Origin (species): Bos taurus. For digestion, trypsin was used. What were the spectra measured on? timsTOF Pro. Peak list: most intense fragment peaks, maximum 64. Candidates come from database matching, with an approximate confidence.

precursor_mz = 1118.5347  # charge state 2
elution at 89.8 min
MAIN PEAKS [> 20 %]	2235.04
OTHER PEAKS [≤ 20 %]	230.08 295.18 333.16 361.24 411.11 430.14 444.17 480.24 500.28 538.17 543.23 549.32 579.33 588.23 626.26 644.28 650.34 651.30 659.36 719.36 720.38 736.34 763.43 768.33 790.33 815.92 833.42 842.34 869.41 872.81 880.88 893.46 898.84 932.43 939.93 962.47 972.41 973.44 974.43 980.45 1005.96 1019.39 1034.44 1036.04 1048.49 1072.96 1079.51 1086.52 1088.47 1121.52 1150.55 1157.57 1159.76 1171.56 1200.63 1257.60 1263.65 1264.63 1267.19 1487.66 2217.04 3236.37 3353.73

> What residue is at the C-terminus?
K, lysine.

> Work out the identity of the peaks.
361.24  y3
719.36  y6
833.42  y7
980.45  y8
1079.51  y9
1150.55  y10
1263.65  y11
230.08  b2
444.17  b4
543.23  b5
644.28  b6
973.44  b9
1086.52  b10
1157.57  b11
626.26  b6-H2O
842.34  b8-H2O

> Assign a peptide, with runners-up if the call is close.
NDDVVTSELLAVM(ox)NGDWTLK
Probability: 0.99